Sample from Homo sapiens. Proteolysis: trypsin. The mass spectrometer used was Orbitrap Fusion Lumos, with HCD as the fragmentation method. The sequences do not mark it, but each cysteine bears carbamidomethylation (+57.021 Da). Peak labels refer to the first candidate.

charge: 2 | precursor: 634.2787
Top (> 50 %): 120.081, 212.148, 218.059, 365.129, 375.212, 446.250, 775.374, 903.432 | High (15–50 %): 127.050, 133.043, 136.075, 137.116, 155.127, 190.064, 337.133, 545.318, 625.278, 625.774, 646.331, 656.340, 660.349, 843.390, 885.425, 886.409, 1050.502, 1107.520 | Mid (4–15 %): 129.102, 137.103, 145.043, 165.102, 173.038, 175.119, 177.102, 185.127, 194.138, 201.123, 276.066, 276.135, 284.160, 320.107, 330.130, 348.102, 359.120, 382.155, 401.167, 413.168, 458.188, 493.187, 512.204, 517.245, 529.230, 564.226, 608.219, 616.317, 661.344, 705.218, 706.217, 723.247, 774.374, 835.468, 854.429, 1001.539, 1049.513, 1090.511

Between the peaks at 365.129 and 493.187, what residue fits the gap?
The gap comes to 128.058. The residue that fits is glutamine (Q), residue mass 128.059.

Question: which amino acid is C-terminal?
Lysine (K).

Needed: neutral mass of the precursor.
First m/z − 1.00728, then × 2: 1266.543 Da.

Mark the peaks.
218.059 [b2+], 212.148 [y2+], 365.129 [b3+], 775.374 [y7+], 375.212 [y3+], 903.432 [y8+], 446.250 [y4+], 120.081 [imm(F)], 886.409 [y8-NH3+], 1050.502 [y9+], 1107.520 [y10+], 136.075 [imm(Y)], 133.043 [a1+], 137.116 [y1-H2O+], 660.349 [y6+], 545.318 [y5+], 337.133 [a3+], 885.425 [y8-H2O+], 190.064 [a2+], 155.127 [y1+], 625.774 [prec-H2O++ isotope], 625.278 [prec-H2O++], 401.167 [internal-DDVA], 276.135 [internal-FQ], 723.247 [b6+], 194.138 [y2-H2O+], 493.187 [b4+], 608.219 [b5+], 330.130 [internal-DDV], 359.120 [internal-QDD], 706.217 [b6-NH3+], 517.245 [y9-NH3++], 458.188 [internal-QDDV]

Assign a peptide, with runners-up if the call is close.
CGFQDDVAYGK[Label:13C(6)15N(2)]
Reliability: 99%

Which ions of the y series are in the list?
y1, y2, y3, y4, y5, y6, y7, y8, y9 and y10.

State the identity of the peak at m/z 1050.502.
Peak m/z 1050.502 -> y9+: the last 9 residues (FQDDVAYGK), charge 1+.

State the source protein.
Unconventional myosin-Id (MYO1D, O94832), residues 666 to 676.